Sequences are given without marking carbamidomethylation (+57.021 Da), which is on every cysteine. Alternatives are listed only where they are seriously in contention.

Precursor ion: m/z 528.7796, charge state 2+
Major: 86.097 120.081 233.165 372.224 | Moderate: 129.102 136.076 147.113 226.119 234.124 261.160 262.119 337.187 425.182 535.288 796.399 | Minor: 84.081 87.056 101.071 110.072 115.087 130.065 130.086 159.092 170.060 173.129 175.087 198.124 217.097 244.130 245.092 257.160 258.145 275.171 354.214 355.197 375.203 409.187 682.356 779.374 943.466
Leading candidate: IFNFYPQK (confidence 0.99)
Molecular formula: C53H73N11O12 | Matched intensity: 93% | Backbone bonds with an ion: 7 of 7 | Precursor neutral mass: 1055.545 Da
Identified fragments: Imm-K-NH3 = 84.081, Imm-L/I = 86.097, Imm-N = 87.056, Imm-Q = 101.071, Imm-F = 120.081, y1-H2O = 129.102, y1-NH3 = 130.086, Imm-Y = 136.076, y1 = 147.113, int PQ-CO = 198.124, int PQ = 226.119, a2 = 233.165, int FN-CO = 234.124, y2-H2O = 257.160, y2-NH3 = 258.145, b2 = 261.160, int FN = 262.119, y2 = 275.171, y3-H2O = 354.214, y3-NH3 = 355.197, y3 = 372.224, b3 = 375.203, int FNF = 409.187, int NFY = 425.182, y4 = 535.288, y5 = 682.356, y6-NH3 = 779.374, y6 = 796.399, y7 = 943.466

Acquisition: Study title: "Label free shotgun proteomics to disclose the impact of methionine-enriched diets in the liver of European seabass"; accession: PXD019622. Species of origin: Dicentrarchus labrax. Digestion was done with trypsin. Spectra from Q Exactive.